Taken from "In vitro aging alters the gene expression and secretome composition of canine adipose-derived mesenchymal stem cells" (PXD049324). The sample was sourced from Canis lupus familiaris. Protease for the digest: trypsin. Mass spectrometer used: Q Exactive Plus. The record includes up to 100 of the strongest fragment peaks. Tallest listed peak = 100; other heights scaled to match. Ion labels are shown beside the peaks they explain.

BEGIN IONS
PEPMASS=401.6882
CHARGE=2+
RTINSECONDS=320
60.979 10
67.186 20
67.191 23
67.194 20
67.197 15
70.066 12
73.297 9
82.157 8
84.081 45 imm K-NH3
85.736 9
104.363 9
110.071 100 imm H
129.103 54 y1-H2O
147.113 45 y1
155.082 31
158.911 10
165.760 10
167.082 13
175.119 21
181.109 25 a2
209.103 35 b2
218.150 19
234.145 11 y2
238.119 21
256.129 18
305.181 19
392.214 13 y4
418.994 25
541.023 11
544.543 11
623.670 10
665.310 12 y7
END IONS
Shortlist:
* HASDTGSK [very strong, 98%]
Monoisotopic mass: 801.3617 Da; Share of listed intensity explained: 49%; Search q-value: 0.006; Observed mass: 801.362 Da